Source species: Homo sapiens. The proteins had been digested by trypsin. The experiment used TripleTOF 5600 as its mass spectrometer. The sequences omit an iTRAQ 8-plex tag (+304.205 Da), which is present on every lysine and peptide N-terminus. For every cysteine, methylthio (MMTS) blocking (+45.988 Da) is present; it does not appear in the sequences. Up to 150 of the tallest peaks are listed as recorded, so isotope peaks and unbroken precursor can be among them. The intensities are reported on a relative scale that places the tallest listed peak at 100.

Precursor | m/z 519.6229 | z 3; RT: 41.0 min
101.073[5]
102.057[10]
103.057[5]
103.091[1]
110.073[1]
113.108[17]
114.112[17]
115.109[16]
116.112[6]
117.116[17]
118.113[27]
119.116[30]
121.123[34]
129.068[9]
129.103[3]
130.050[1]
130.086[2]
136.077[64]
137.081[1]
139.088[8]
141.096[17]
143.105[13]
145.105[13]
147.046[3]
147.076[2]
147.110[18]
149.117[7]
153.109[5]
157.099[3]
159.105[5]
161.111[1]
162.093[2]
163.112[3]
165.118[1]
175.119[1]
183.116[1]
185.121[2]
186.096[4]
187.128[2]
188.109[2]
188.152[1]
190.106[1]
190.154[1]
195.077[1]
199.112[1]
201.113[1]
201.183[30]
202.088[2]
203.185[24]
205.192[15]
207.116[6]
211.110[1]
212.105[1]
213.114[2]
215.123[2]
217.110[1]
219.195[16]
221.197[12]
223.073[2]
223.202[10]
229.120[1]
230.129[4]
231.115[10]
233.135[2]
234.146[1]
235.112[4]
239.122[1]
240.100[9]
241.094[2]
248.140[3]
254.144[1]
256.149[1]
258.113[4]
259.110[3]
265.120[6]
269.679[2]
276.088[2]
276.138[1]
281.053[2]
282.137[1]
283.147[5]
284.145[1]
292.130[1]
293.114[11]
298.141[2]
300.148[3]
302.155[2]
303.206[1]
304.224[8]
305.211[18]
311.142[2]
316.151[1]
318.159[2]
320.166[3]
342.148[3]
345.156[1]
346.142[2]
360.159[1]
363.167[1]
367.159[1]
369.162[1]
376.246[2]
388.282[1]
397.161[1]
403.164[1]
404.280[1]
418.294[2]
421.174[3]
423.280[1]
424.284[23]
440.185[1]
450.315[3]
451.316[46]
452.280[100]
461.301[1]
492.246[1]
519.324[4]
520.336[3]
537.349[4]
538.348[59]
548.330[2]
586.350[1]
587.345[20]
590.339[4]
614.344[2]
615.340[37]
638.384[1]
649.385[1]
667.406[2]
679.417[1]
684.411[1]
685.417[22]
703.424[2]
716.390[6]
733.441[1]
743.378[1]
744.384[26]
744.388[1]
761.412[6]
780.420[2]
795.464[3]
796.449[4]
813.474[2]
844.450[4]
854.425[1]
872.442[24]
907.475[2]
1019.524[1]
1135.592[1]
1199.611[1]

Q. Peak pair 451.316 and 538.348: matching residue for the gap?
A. The residue mass of serine (S) is 87.032, which matches the gap of 87.032.

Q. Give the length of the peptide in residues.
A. 7 amino acid residues.

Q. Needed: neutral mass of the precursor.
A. 1555.847 Da, obtained as 3 × (m/z − 1.00728).

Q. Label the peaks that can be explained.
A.
451.316	y1
538.348	y2
269.679	y2^2
685.417	y3
813.474	y4
452.280	b1
615.340	b2
744.388	b3
872.442	b4
520.336	y2-H2O
667.406	y3-H2O
795.464	y4-H2O
796.449	y4-NH3
854.425	b4-H2O
424.284	a1
587.345	a2
716.390	a3
844.450	a4
293.114	int. YE
345.156	int. QFS-H2O
363.167	int. QFS
136.077	imm(Y)
305.211	tag ion
113.108	reporter ion
114.112	reporter ion
115.109	reporter ion
116.112	reporter ion
117.116	reporter ion
118.113	reporter ion
119.116	reporter ion
121.123	reporter ion
137.081	imm(Y) M+1

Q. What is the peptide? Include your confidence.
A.
* FYEQFSK | very high, 99%